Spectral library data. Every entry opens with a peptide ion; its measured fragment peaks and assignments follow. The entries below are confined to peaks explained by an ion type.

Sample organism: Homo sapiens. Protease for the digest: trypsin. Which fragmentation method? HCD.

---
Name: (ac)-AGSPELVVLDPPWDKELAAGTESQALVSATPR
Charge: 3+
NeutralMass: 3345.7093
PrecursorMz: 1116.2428
MZ: [159.091, 171.076, 175.119, 199.107, 216.098, 227.102, 230.113, 231.098, 258.108, 272.171, 337.151, 340.186, 371.156, 373.219, 439.255, 444.256, 484.204, 496.218, 531.287, 538.323, 579.277, 597.287, 630.357, 678.343, 696.354, 743.442, 753.351, 795.421, 814.475, 908.504, 942.530, 1029.567, 1153.591, 1158.599, 1162.596, 1259.656, 1268.143, 1316.670, 1326.186, 1326.677, 1387.707, 1388.710, 1458.751, 1629.810]
ab: [13.78, 4.59, 18.55, 3.83, 5.15, 43.51, 11.72, 4.40, 24.17, 78.17, 4.41, 42.94, 4.01, 60.45, 32.93, 21.77, 61.33, 10.72, 67.72, 14.81, 5.69, 80.91, 33.15, 4.08, 100.00, 24.32, 4.22, 49.02, 16.75, 13.89, 15.01, 31.30, 30.15, 14.99, 78.76, 14.12, 5.28, 31.64, 6.44, 13.01, 15.14, 15.78, 6.48, 7.92]
ion: ["imm(W)", "b2", "y1", "TP internal", "SQ internal", "PE internal", "a3", "TE internal", "b3", "y2", "b4-H2O", "PEL internal", "GSPE internal", "y3", "PELV internal", "y4", "b5", "DPPW internal", "y5", "PELVV internal", "b6-H2O", "b6", "y6", "b7-H2O", "b7", "y7", "PPWDKE internal", "b8", "y8", "b9", "y9", "y10", "y22-H2O 2+", "y11", "y22 2+", "y12", "y24-NH3 2+", "y13", "y25 2+", "y25 2+ 13C", "y14", "y14 13C", "y15", "b15-NH3"]
Estimated confidence: almost certain

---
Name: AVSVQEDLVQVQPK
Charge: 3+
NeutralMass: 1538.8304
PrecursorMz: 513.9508
MZ: [101.071, 102.055, 129.102, 130.086, 143.118, 147.113, 171.112, 226.155, 240.133, 244.165, 258.145, 315.166, 339.203, 354.213, 355.199, 356.193, 357.211, 372.227, 373.132, 463.765, 471.292, 485.277, 582.326, 583.319, 599.350, 698.420, 811.502, 926.532, 1055.565]
ab: [31.34, 19.17, 45.79, 22.42, 100.00, 36.05, 36.97, 13.04, 15.07, 84.69, 9.74, 12.81, 11.64, 17.86, 26.94, 17.12, 7.38, 10.90, 17.92, 22.76, 33.71, 9.29, 46.71, 25.64, 69.26, 37.98, 7.96, 9.49, 7.33]
ion: ["imm(Q)", "imm(E)", "y1-H2O", "y1-NH3", "a2", "y1", "b2", "y2-H2O", "b3-H2O", "y2", "b3", "SVQ internal", "b4-H2O", "y3-H2O", "y3-NH3", "QVQ internal", "b4", "y3", "QED internal", "y8 2+", "y4", "b5", "y5-NH3", "y10-H2O 2+", "y5", "y6", "y7", "y8", "y9"]
Estimated confidence: almost certain